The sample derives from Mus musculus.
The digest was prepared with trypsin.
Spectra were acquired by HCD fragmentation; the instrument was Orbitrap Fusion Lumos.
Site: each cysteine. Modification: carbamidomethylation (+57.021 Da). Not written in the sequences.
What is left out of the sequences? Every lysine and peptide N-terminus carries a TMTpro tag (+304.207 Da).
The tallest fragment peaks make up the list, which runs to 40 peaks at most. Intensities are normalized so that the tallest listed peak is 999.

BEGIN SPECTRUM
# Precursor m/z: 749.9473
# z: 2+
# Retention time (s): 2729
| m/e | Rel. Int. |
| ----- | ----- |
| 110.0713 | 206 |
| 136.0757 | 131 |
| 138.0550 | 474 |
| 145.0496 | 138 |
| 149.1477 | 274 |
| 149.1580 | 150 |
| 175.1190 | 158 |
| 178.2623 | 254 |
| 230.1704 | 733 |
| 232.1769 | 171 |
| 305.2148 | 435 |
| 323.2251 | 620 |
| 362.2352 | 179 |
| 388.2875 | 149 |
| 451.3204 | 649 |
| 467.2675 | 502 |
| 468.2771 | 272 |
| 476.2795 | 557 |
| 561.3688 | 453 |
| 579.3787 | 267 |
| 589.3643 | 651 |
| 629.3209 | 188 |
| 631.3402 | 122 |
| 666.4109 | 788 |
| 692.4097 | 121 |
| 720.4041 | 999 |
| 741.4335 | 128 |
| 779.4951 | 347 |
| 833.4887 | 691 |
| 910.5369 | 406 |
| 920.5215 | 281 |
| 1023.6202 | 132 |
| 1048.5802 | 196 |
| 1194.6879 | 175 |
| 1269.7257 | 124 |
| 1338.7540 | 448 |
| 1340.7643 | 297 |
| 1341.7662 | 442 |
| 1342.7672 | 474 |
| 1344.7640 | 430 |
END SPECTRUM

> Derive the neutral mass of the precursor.
The calculation (m/z − 1.00728) × 2 returns 1497.880 Da.

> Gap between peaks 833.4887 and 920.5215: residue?
Spacing 87.0328 -> serine (S), residue mass 87.0320.

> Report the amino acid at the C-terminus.
The residue is lysine (K).

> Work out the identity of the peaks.
305.2148: tag ion, 362.2352: b1, 451.3204: y1, 476.2795: b2, 561.3688: a3, 579.3787: y2, 589.3643: b3, 666.4109: y3, 692.4097: a4, 720.4041: b4, 741.4335: p-NH3^2+, 779.4951: y4, 833.4887: b5, 910.5369: y5, 920.5215: b6, 1023.6202: y6, 1048.5802: b7

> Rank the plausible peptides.
GNIMLSQK
Reliability: 99%

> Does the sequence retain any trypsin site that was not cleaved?
Missed sites: 0.

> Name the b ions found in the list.
b1, b2, b3, b4, b5, b6 and b7.

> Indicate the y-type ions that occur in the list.
y1, y2, y3, y4, y5 and y6.